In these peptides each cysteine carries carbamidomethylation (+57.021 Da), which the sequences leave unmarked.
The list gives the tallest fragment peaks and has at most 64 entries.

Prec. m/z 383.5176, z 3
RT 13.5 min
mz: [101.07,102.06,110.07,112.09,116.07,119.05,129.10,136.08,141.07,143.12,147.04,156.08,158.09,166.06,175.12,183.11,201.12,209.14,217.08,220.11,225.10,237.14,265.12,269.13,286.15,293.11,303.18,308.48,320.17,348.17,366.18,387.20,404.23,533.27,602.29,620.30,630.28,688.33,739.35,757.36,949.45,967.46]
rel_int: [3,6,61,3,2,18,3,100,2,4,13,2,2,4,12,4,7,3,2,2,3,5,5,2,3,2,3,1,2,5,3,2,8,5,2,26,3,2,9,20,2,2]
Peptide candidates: {"YEVHSETQR": "secure, 99%"}
Mods: none
Bond coverage: 7 of 8
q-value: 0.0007
Protein: Laminin subunit alpha-5 (LAMA5, F7BXV9)
Peak assignments: Imm-Q = 101.07, Imm-E = 102.06, Imm-H = 110.07, Imm-R-NH3 = 112.09, Imm-Y = 136.08, y(1)-NH3 = 158.09, y(1) = 175.12, internal VH-CO = 209.14, internal SE = 217.08, internal HS = 225.10, internal VH = 237.14, y(2)-NH3 = 286.15, b(2) = 293.11, y(2) = 303.18, internal EVH-H2O = 348.17, internal EVH = 366.18, y(3)-NH3 = 387.20, y(3) = 404.23, y(4) = 533.27, y(5)-H2O = 602.29, y(5) = 620.30, y(6)-H2O = 739.35, y(6) = 757.36, y(8)-H2O = 967.46

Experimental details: The sample analysed here came from Equus caballus. Digestion: trypsin. The mass spectrometer used for acquisition was Q Exactive.